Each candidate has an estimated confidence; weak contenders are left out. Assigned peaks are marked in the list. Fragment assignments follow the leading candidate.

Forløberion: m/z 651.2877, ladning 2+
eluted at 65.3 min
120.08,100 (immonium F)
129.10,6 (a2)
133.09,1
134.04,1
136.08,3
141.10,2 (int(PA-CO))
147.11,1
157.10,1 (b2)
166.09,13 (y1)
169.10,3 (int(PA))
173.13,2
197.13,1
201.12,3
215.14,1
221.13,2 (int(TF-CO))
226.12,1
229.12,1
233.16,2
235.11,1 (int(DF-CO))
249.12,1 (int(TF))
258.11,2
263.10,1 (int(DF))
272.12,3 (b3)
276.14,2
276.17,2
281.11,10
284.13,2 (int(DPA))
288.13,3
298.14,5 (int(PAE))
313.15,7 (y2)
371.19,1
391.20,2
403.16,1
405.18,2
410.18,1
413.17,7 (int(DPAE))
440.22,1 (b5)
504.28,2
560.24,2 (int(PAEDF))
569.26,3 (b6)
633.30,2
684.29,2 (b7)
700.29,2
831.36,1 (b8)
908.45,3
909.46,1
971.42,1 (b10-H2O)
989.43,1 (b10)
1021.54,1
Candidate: VGDPAEDFGTFF
Conf.: 0.99
Mass error: -0.3 ppm; Intensity explained: 75%; Protein match: Delta-1-pyrroline-5-carboxylate dehydrogenase, mitochondrial (Aldh4a1, Q8CHT0); Residues: 376-387; Neutral mass: 1300.561 Da; Termini: one end was not made by the enzyme; Residues whose order the peaks leave open: V1-G2, P4-A5, G9-T10

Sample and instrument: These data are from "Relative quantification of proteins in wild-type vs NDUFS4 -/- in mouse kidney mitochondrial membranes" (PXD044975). The sample comes from Mus musculus. Conditions of this sample: material: kidney mitochondrial membranes; genotype: wild type; health: healthy; time: age 4-5 weeks. The enzyme used for digestion was trypsin. Mass spectrometer: Q Exactive HF. Fragmentation method: HCD.